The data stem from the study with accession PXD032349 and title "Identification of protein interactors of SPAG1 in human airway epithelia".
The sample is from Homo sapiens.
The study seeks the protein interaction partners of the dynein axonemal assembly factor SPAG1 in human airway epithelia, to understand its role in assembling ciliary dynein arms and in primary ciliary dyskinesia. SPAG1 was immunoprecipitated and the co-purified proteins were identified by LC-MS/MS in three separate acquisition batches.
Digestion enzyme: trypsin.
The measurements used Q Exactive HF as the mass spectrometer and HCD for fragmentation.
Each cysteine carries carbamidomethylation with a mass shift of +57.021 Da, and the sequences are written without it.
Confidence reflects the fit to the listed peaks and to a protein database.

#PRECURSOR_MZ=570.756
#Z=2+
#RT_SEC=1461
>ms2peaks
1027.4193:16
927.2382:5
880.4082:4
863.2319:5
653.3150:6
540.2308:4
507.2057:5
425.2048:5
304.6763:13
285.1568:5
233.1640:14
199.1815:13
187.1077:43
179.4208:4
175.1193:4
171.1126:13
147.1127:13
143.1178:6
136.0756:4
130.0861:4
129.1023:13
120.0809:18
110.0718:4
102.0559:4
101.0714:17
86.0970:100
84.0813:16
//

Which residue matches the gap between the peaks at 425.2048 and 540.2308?
The gap comes to 115.0260. The residue that fits is aspartate (D), residue mass 115.0269.

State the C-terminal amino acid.
Lysine, i.e. K.

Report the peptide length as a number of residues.
10 residues.

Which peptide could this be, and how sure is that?
LGDSDIDYDK - very high, 99%

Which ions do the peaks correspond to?
86.0970 (imm(L/I)), 1027.4193 (y9+), 84.0813 (imm(K-NH3)), 129.1023 (y1-H2O+), 171.1126 (b2+), 147.1127 (y1+), 143.1178 (a2+), 653.3150 (y5+), 425.2048 (y3+), 507.2057 (internal DIDY), 130.0861 (y1-NH3+), 540.2308 (y4+), 136.0756 (imm(Y))

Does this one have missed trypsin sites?
It has none.

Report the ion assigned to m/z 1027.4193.
m/z 1027.4193 represents y9+, namely the last 9 residues (GDSDIDYDK), charge 1+.